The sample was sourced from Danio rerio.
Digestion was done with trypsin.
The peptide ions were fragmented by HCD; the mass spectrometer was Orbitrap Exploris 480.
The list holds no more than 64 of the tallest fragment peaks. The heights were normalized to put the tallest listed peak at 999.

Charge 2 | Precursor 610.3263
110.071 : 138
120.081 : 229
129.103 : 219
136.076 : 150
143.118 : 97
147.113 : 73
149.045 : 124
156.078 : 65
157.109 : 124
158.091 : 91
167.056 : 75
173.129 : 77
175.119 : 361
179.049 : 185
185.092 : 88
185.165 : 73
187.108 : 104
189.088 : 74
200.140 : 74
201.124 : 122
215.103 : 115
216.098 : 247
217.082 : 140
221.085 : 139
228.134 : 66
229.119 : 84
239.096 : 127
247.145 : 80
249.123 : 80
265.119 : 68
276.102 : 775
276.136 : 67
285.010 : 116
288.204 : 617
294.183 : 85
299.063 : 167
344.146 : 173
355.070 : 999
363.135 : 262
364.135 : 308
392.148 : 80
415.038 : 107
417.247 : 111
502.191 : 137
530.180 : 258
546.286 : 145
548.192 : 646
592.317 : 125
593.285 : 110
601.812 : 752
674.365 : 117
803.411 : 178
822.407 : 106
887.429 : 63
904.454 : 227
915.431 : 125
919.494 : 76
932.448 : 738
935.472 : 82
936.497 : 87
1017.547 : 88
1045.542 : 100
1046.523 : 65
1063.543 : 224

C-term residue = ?
The residue is arginine (R).

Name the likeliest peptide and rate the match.
- RQIFEEEIR, 99%

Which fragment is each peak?
  120.081 F immonium
  157.109 y1-H2O
  158.091 y1-NH3
  175.119 y1
  288.204 y2
  417.247 y3
  546.286 y4
  601.812 parent-NH3^2
  674.365 b5
  803.411 b6
  822.407 y6
  904.454 a7
  915.431 b7-NH3
  932.448 b7
  935.472 y7
  1045.542 b8
  1046.523 y8-NH3
  1063.543 y8

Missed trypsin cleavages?
1 missed, following R1.